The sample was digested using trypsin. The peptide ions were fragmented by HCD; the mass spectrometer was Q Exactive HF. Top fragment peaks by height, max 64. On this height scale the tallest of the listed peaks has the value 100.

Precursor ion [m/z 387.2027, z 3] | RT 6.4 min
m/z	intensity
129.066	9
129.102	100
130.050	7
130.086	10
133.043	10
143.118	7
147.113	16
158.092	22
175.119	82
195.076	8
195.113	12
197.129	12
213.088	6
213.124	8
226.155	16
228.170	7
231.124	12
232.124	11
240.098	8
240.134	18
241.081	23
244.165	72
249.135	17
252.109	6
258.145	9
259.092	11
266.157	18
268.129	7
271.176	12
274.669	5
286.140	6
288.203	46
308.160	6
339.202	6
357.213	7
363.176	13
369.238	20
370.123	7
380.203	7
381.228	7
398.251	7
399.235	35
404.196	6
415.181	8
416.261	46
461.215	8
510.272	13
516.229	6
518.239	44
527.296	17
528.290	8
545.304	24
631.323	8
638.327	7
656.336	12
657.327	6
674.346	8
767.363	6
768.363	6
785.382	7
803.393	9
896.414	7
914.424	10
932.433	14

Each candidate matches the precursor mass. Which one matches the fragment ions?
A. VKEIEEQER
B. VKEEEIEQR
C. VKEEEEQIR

The answer is C. Ion matches (b and y): 5 for A, 7 for B and 9 for C.

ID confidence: 0.99
Labelled peaks: {"158.092": "y1-NH3", "175.119": "y1", "228.170": "b2", "271.176": "y2-NH3", "288.203": "y2", "339.202": "b3-H2O", "357.213": "b3", "398.251": "y3-H2O", "399.235": "y3-NH3", "416.261": "y3", "516.229": "internal KEEE", "527.296": "y4-H2O", "545.304": "y4", "656.336": "y5-H2O", "674.346": "y5", "785.382": "y6-H2O", "803.393": "y6", "914.424": "y7-H2O", "932.433": "y7"}